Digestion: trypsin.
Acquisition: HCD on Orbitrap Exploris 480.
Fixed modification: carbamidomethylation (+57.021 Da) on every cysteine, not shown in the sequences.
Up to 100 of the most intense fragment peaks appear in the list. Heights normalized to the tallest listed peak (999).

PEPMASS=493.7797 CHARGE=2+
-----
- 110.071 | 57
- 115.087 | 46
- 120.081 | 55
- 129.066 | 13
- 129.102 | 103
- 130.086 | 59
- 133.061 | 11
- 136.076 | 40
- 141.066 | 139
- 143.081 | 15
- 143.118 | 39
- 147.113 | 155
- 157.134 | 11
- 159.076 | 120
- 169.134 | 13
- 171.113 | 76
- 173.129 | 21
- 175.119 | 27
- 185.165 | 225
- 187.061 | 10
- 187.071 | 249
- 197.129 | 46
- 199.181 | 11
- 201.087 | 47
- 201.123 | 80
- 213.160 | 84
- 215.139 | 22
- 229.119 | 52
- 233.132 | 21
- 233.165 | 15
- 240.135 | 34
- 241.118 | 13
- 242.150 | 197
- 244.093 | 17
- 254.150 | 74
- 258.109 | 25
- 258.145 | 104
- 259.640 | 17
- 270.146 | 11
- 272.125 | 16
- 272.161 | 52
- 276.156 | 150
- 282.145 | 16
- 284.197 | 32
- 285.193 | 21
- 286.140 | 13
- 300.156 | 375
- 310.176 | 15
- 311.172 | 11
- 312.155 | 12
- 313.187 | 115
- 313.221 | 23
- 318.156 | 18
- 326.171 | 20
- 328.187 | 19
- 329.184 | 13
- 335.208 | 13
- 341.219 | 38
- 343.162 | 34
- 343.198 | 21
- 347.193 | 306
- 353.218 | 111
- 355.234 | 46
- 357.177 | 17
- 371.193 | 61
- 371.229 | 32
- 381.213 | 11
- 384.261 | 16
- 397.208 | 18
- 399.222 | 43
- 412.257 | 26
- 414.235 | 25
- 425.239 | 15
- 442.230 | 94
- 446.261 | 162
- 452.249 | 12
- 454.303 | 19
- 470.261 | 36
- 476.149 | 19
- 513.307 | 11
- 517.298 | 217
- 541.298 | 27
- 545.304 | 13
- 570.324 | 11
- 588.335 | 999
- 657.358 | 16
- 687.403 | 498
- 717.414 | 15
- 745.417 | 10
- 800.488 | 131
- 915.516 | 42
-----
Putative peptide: ADLVAAVAEK
Certainty: near certain
Competing matches: -
Error: +0.4 ppm | Share of listed intensity explained: 79% | Cleavages seen: 9 of 9 | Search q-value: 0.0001 | Measured neutral mass: 985.545 Da | Residues the ladder does not order: none
Marked peaks: 588.335 y6; 687.403 y7; 300.156 b3; 347.193 y3; 187.071 b2; 185.165 internal-LV-CO; 517.298 y5; 242.150 internal-VAA; 446.261 y4; 147.113 y1; 276.156 y2; 800.488 y8; 159.076 a2; 313.187 internal-AAVA; 258.145 y2-H2O; 129.102 y1-H2O; 213.160 internal-LV; 201.123 internal-DL-CO; 171.113 internal-VA; 371.193 internal-AVAE; 130.086 y1-NH3; 229.119 internal-DL; 272.161 a3; 201.087 internal-AE; 115.087 internal-AA-CO; 355.234 internal-LVAA; 399.222 b4; 915.516 y9; 143.118 internal-VA-CO; 341.219 internal-VAAV; 470.261 b5; 284.197 internal-LVA; 371.229 a4; 541.298 b6; 328.187 internal-DLV; 282.145 b3-H2O; 143.081 internal-AA; 329.184 y3-H2O; 452.249 b5-H2O; 570.324 y6-H2O; 381.213 b4-H2O; 513.307 a6